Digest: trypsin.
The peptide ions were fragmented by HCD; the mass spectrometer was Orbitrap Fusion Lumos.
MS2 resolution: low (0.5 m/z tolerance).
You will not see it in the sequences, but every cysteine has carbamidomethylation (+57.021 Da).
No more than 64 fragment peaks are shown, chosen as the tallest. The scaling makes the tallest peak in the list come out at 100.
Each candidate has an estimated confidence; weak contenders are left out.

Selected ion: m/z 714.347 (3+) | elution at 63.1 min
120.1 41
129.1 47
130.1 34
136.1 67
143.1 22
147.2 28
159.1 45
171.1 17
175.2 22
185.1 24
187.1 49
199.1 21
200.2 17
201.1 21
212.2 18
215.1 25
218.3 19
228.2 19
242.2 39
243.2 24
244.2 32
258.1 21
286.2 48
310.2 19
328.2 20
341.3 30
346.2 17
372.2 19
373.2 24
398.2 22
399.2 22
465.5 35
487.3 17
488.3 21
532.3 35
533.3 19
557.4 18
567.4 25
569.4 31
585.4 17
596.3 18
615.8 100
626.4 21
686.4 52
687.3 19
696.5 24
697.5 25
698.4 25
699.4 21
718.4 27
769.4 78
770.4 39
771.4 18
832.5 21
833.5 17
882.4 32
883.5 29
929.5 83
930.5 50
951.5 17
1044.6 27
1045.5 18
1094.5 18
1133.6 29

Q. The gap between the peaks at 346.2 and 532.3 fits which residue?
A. The residue mass of tryptophan (W) is 186.1, which matches the gap of 186.1.

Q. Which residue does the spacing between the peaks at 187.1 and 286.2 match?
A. Difference 99.1, in line with valine (V) (residue mass 99.1).

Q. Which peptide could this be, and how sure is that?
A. GEVLQVVDQEDPNWWQAK
Posterior probability: 99%

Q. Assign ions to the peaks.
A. y1 = 147.2; y2 = 218.3; y3 = 346.2; y4 = 532.3; y5 = 718.4; y6 = 832.5; y7 = 929.5; y7^2 = 465.5; y8 = 1044.6; b2 = 187.1; b3 = 286.2; b4 = 399.2; b6 = 626.4; y1-H2O = 129.1; y2-NH3 = 201.1; y3-H2O = 328.2; a3 = 258.1; a7 = 697.5; imm(W) = 159.1; y7 iso1 = 930.5; y8 iso1 = 1045.5

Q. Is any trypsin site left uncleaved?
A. No.

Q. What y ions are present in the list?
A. y1, y2, y3, y4, y5, y6, y7 and y8.

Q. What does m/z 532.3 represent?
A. m/z 532.3: y4, the last 4 residues (WQAK), charge 1+.

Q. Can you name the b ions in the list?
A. b2, b3, b4 and b6.